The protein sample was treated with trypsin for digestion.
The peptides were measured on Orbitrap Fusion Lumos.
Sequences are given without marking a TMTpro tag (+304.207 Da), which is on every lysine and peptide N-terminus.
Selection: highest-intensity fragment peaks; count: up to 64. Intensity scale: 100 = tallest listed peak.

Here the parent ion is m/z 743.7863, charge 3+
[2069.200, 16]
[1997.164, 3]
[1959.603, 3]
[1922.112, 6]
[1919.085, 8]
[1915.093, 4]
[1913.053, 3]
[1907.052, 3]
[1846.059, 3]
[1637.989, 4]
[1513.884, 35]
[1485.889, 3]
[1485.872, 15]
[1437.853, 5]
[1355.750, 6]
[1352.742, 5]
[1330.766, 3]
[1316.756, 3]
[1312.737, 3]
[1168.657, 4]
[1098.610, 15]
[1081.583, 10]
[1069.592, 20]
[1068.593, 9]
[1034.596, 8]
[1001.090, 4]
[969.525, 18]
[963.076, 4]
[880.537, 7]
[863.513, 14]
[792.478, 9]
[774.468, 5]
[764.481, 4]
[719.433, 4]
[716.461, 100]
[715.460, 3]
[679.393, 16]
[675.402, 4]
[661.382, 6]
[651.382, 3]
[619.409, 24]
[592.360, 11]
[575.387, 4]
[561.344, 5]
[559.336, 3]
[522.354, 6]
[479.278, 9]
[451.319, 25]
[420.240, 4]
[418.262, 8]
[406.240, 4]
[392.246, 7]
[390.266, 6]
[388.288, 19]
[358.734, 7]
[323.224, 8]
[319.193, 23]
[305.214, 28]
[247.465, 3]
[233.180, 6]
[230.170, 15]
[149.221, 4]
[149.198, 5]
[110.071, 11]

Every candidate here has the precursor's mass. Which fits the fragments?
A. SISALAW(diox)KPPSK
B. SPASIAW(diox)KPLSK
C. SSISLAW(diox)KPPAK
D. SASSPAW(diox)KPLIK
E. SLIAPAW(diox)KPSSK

Answer C: SSISLAW(diox)KPPAK. b and y ions that find a matching peak: 4 for A, 2 for B, 15 for C, 2 for D and 2 for E.

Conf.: strong
Peak labels: 716.461 y_4 | 1513.884 b_8 | 305.214 whole tag | 451.319 y_1 | 619.409 y_3 | 679.393 b_4 | 863.513 b_6 | 592.360 b_3 | 1081.583 b_7 | 792.478 b_5 | 479.278 b_2 | 392.246 b_1 | 358.734 y_4++ | 661.382 b_4-H2O | 522.354 y_2 | 774.468 b_5-H2O | 675.402 y_6-NH3++ | 764.481 a_5 | 719.433 y_7++ | 1637.989 y_9 | 1485.889 a_8 | 651.382 int. W(diox)K